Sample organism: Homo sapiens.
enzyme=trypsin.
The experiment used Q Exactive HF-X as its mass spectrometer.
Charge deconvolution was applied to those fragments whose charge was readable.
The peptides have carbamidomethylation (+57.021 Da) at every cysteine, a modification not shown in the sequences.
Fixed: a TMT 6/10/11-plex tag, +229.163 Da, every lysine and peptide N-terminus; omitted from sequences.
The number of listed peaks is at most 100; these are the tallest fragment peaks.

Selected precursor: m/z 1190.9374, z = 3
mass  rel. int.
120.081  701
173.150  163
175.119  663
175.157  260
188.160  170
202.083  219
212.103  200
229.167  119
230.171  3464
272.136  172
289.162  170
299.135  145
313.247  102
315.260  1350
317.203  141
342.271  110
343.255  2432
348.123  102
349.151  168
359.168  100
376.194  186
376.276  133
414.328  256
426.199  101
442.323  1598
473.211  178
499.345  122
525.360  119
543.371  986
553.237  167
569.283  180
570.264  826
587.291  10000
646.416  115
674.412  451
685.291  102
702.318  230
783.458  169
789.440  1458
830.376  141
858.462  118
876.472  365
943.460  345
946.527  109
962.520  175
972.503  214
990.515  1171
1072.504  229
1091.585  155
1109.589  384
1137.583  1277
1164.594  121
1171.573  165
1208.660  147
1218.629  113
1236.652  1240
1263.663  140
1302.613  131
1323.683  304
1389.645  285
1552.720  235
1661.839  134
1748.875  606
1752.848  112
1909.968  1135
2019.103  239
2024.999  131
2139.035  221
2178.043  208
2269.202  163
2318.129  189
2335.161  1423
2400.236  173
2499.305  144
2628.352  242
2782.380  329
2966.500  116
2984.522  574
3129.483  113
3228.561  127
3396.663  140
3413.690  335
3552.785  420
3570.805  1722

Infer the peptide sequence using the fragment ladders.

The 3+ precursor ion, m/z 1190.9374, has neutral mass 3569.790 Da.

y ladder, starting at 19.018 for water plus a proton, read from the C-terminus:
y1 175.119: +156.101 = R
y2 289.162: +114.043 = N
y3 376.194: +87.032 = S
y5 587.291: +211.097 = a gap consistent with N + P
y6 702.318: +115.027 = D
y7 830.376: +128.058 = Q
y8 943.460: +113.084 = L/I
y9 1072.504: +129.044 = E
y10 1171.573: +99.069 = V
y11 1302.613: +131.040 = M
y12 1389.645: +87.032 = S
y13 1552.720: +163.075 = Y
y14 1909.968: +357.248 = K(+229.16)
y15 2024.999: +115.031 = D
y16 2139.035: +114.036 = N
y18 2335.161: +196.126 = a gap consistent with P + V
y ion 2782.380: +447.219 = a stretch that the mass alone does not identify
y ion 3129.483: +347.103 = a stretch that the mass alone does not identify
y ion 3228.561: +99.078 = V
Delta mass, final y ion to intact peptide (MH+): 342.24 = L/I with the terminal +229.16

The b series is read from the N-terminus and starts from a proton (1.007):
b1 343.255: +342.248 = L/I with the terminal +229.16
b2 442.323: +99.068 = V
b3 543.371: +101.048 = T
b4 674.412: +131.041 = M
b5 789.440: +115.028 = D
b6 876.472: +87.032 = S
b7 990.515: +114.043 = N
b8 1137.583: +147.068 = F
b9 1236.652: +99.069 = V
b ion 1661.839: +425.187 = a stretch that the mass alone does not identify
b ion 2019.103: +357.264 = K(+229.16)
b ion 2269.202: +250.099 = a gap consistent with S + Y
b ion 2400.236: +131.034 = M
b ion 2499.305: +99.069 = V
b ion 2628.352: +129.047 = E
b ion 2984.522: +356.170 = a stretch that the mass alone does not identify

So far the sequence reads LVTMDSNFV{196.126}NDKYSMVELQD{211.097}SNR, with masses in place of the unread parts. I and L are not distinguished.

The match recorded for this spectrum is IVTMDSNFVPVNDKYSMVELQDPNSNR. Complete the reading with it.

- PV: calculated 196.121, observed 196.126
- PN: calculated 211.096, observed 211.097
Its calculated mass is 3569.790 Da, and the precursor gives 3569.790.

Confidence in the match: confident
Assigned peaks:
120.081 Imm-F
175.119 y(1)
202.083 int(SN)
212.103 int(PN)
230.171 tag ion
272.136 y(2)-NH3
289.162 y(2)
299.135 int(PNS)
315.260 a(1)
343.255 b(1)
348.123 int(TMD)
349.151 int(SNF)
359.168 y(3)-NH3
376.194 y(3)
414.328 a(2)
426.199 int(PVND)
442.323 b(2)
473.211 y(4)-NH3
525.360 b(3)-H2O
543.371 b(3)
569.283 y(5)-H2O
570.264 y(5)-NH3
587.291 y(5)
646.416 a(4)
674.412 b(4)
685.291 y(6)-NH3
702.318 y(6)
783.458 int(PVNDK)
789.440 b(5)
830.376 y(7)
858.462 b(6)-H2O
876.472 b(6)
943.460 y(8)
946.527 int(PVNDKY)
962.520 a(7)
972.503 b(7)-H2O
990.515 b(7)
1072.504 y(9)
1091.585 b(15)^2
1109.589 a(8)
1137.583 b(8)
1171.573 y(10)
1208.660 a(9)
1236.652 b(9)
1302.613 y(11)
1389.645 y(12)
1552.720 y(13)
1661.839 b(13)
1909.968 y(14)
2019.103 b(14)
2024.999 y(15)
2139.035 y(16)
2269.202 b(16)
2318.129 y(18)-NH3
2335.161 y(18)
2400.236 b(17)
2499.305 b(18)
2628.352 b(19)
2782.380 y(22)
2966.500 b(22)-H2O
2984.522 b(22)
3129.483 y(25)
3228.561 y(26)
3570.805 precursor